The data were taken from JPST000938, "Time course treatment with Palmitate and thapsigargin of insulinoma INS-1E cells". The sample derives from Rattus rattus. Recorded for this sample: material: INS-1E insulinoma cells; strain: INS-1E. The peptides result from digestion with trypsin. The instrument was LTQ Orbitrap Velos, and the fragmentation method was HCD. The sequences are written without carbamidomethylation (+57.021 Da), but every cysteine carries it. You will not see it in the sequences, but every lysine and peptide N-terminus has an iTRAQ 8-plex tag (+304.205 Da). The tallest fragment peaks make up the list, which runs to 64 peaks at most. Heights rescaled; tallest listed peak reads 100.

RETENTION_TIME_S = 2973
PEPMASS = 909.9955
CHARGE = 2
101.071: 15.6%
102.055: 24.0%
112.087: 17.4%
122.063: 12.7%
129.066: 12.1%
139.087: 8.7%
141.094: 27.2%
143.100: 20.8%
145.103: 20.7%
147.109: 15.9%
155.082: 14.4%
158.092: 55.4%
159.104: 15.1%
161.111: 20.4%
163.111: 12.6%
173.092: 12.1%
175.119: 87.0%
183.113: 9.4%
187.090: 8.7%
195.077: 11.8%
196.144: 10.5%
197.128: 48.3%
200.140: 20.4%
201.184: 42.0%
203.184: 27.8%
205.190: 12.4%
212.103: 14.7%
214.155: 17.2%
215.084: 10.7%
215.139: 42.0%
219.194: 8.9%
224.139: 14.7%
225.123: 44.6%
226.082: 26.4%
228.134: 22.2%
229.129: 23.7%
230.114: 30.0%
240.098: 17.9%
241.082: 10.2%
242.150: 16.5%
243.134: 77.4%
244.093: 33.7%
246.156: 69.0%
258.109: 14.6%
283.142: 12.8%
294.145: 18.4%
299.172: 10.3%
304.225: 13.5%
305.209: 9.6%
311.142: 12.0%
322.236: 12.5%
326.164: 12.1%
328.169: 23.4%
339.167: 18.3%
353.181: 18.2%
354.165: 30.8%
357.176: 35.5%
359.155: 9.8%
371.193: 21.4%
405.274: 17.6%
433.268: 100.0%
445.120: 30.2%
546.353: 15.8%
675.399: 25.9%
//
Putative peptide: QLELENLATQEAR (confidence 90%)
Matched intensity: 35%
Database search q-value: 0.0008
Order not shown by the fragments: L4-E11
Peak annotations:
y1: 175.12
y2: 246.16
b1: 433.27
b2: 546.35
b3: 675.40
y1-NH3: 158.09
y2-NH3: 229.13
a1: 405.27
int NLA: 299.17
int LEN-H2O: 339.17
int LEN: 357.18
int TQE: 359.16
imm. Q: 101.07
imm. E: 102.06
imm. R-NH3: 112.09
intact tag: 305.21